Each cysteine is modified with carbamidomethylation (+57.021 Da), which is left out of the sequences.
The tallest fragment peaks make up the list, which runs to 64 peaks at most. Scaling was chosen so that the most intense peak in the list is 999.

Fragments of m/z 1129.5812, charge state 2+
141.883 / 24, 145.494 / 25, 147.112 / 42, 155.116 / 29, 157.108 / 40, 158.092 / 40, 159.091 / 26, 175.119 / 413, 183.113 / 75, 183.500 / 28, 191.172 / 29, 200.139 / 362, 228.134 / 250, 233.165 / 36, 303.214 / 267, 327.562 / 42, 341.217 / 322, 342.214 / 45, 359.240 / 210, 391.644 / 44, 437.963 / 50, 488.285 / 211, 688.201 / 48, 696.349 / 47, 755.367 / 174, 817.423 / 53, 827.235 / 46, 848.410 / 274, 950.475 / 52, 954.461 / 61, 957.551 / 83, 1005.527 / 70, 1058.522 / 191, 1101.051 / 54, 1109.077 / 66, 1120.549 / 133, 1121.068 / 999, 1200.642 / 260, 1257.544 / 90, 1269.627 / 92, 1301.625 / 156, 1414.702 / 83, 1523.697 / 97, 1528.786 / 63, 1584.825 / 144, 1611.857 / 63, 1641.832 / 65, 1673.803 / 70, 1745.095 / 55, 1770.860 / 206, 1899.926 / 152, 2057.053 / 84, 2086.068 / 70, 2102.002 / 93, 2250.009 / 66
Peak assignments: 1121.068 p-NH3^2+ | 175.119 y1 | 341.217 internal GLIG | 1200.642 b11 | 228.134 internal IGG | 488.285 y4 | 359.240 y3 | 1770.860 b16 | 1058.522 y9 | 1301.625 y12 | 1899.926 b17 | 1584.825 y15 | 1414.702 y13 | 957.551 b8 | 1641.832 b15 | 954.461 y8-NH3 | 950.475 b17^2+ | 342.214 y3-NH3 | 157.108 y1-H2O | 158.092 y1-NH3 | 159.091 imm(W)
Match: REQFLGLIGGESPAWEEALR
P(correct): 90%
Runners-up: none close
Theoretical neutral mass: 2257.1491 Da | Matched intensity: 58% | Bond coverage: 8 of 19 | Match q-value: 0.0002 | Protein match: Flagellar motor switch protein FliG C-terminal domain-containing protein (B9G79_14110, A0A1Z3NB04) | Location: 28-47 | Species: Bdellovibrio bacteriovorus | Stretches of unproven order: R1-L5, G6-L7, G9-E11, S12-W15, A18-L19

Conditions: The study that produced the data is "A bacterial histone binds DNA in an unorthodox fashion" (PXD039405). The sample: organism: Bdellovibrio bacteriovorus; material: cells; extract: whole cell extract; method: Q Exactive, HCD, 120 min gradient. Proteins were subjected to digestion with trypsin. The method of fragmentation was HCD.